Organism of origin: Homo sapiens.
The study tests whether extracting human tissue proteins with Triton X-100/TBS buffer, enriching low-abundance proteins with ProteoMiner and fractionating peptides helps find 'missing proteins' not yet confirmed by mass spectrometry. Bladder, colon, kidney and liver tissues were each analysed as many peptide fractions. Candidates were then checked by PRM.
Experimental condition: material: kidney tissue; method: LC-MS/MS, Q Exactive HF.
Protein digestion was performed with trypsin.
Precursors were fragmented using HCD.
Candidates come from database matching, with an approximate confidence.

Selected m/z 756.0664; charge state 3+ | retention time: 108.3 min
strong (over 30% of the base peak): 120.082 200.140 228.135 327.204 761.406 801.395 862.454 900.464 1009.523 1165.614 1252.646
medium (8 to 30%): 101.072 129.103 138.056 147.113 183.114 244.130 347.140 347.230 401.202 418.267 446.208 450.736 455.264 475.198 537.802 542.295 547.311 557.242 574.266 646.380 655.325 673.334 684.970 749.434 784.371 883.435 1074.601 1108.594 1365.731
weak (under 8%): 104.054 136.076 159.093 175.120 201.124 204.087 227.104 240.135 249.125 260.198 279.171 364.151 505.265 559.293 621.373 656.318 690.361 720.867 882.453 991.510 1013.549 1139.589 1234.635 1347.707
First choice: NLVQSMQVLSGVFTDVEASLK selected as M+1, 90%
Chemical formula: C99H165N25O33S
Theoretical neutral mass: 2264.1722 Da
Backbone bonds with an ion: 19 of 20
Source protein: Tyrosine-protein phosphatase non-receptor type 23 (PTPN23, Q9H3S7)
Protein positions: 437-457
Organism: Homo sapiens
Order taken from the database: N1-L2
Fragment matches:
y9 1009.523
a2 200.140
y8 862.454
b2 228.135
immonium F 120.082
y12 1252.646
b8 900.464
y7 761.406
b3 327.204
y11 1165.614
b7 801.395
y1-H2O 129.103
y6 646.380
y4 418.267
y5 547.311
y3 347.230
b6 673.334
y10 1108.594
b6-H2O 655.325
y13 1365.731
QSM internal 347.140
b8-NH3 883.435
immonium Q 101.072
QSMQ internal 475.198
SGV internal 244.130
b5 542.295
y1 147.113
VQSM internal 446.208
b7-NH3 784.371
b4 455.264
EASL internal 401.202
y9-H2O 991.510
y9^2 505.265
b11-H2O 1139.589
y2 260.198
y12-H2O 1234.635
FT internal 249.125
immonium M 104.054
b9 1013.549
b8-H2O 882.453
FTD internal 364.151
y4-NH3^2 201.124